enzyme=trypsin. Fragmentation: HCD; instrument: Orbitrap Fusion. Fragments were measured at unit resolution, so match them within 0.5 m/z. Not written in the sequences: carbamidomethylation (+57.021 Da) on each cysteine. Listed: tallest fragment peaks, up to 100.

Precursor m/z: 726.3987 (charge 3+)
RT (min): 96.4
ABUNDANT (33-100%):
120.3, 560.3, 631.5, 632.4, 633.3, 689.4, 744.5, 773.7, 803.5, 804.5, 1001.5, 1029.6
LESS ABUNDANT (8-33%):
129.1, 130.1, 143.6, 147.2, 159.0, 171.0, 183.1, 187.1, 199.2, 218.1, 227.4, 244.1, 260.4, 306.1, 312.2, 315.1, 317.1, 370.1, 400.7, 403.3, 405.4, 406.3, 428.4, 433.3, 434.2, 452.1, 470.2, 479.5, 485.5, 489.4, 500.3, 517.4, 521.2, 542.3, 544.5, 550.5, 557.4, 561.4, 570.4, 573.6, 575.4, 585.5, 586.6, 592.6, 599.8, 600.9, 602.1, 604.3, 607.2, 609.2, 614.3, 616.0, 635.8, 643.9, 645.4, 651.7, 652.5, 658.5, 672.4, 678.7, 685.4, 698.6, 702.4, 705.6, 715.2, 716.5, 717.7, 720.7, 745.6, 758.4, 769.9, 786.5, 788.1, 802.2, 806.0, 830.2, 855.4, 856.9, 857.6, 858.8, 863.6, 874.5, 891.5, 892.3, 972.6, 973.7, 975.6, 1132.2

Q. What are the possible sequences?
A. KVSFAVPTGNFGDILAGWVAK - 99%

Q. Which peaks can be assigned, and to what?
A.
- 147.2: y1
- 218.1: y2
- 560.3: y5
- 631.5: y6
- 744.5: y7
- 857.6: y8
- 972.6: y9
- 1029.6: y10
- 773.7: y15^2
- 858.8: y17^2
- 975.6: y19^2
- 315.1: b3
- 632.4: b6
- 1001.5: b10
- 129.1: y1-H2O
- 614.3: b6-H2O or y6-NH3
- 720.7: parent-H2O^3
- 120.3: imm F
- 159.0: imm W
- 561.4: y5 13C
- 745.6: y7 13C

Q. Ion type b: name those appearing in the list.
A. b3, b6 and b10.

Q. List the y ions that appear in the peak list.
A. y1, y2, y5, y6, y7, y8, y9, y10, y15, y17 and y19.

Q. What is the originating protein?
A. Threonine synthase (BK022_13840, A0A1S1P8E9), residues 247 to 267 (not unique: other genes encoding it, 2).

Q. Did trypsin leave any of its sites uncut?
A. The number of missed sites is 1: after K1.